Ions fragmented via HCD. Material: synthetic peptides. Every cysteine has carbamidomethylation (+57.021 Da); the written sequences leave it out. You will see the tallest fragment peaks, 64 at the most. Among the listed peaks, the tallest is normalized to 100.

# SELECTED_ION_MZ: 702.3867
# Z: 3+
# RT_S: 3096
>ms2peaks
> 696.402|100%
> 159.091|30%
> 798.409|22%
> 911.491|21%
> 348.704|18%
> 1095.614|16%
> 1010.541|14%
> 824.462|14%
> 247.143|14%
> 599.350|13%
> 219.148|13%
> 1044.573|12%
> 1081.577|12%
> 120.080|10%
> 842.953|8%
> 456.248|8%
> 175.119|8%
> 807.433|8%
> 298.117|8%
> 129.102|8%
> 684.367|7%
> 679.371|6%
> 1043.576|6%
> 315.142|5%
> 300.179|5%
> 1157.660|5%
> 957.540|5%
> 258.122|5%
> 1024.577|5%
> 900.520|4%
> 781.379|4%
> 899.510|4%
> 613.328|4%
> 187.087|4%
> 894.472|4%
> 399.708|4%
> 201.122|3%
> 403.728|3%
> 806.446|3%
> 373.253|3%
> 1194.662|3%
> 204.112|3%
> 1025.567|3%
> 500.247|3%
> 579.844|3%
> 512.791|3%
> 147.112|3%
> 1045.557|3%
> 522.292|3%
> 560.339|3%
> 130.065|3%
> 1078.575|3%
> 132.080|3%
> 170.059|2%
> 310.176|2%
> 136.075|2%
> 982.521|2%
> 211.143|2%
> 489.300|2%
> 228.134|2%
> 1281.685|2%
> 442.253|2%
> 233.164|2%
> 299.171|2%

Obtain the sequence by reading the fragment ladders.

At charge 3+, a precursor m/z of 702.3867 gives a neutral mass of 2104.138 Da.

y series, C-terminal residue first, counted from water plus a proton (19.018):
y1 175.119: +156.101 = R
y3 373.253: +198.134 = a gap consistent with V + V
y5 599.350: +226.097 = a gap that may be E + P (this step gives no order)
y6 696.402: +97.052 = P
y7 824.462: +128.060 = Q
y8 1010.541: +186.079 = W
y9 1081.577: +71.036 = A
y10 1194.662: +113.085 = L/I
How far from the last y ion to MH+? 910.48 = a gap, left open

b series, reading in from the N-terminus, initial value a proton (1.007):
b? 500.247: +499.240 = a gap, left open
b? 613.328: +113.081 = L/I
b? 684.367: +71.039 = A
b? 798.409: +114.042 = N
b? 911.491: +113.082 = L/I
b? 1024.577: +113.086 = L/I
b? 1095.614: +71.037 = A
b? 1281.685: +186.071 = W

These steps get as far as (499.240 Da)LANLLAWQP(226.097 Da)(198.134 Da)R, leaving the gaps open. Mass does not tell L from I, so L stands for either.

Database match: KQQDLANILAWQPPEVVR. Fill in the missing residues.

KQQD accounts for the 499.240 gap (calc. 499.239).
PE accounts for the 226.097 gap (calc. 226.095).
VV accounts for the 198.134 gap (calc. 198.137).
Total: 2104.143 Da calculated, 2104.138 Da from the precursor.

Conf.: very strong
Peak labels: y6+ = 696.402, W immonium = 159.091, b7+ = 798.409, b8+ = 911.491, y6++ = 348.704, b10+ = 1095.614, y8+ = 1010.541, y7+ = 824.462, y5+ = 599.350, y9+ = 1081.577, b2-H2O++ = 120.080, b8++ = 456.248, y1+ = 175.119, y7-NH3+ = 807.433, b6+ = 684.367, y6-NH3+ = 679.371, internal WQ = 315.142, y5++ = 300.179, internal AW = 258.122, b9+ = 1024.577, b7-NH3+ = 781.379, b5+ = 613.328, b8-NH3+ = 894.472, b7++ = 399.708, y7-H2O++ = 403.728, y7-H2O+ = 806.446, y3+ = 373.253, y10+ = 1194.662, b4+ = 500.247, b9++ = 512.791, internal PPEVV = 522.292, internal NI = 228.134, b11+ = 1281.685, internal LAN = 299.171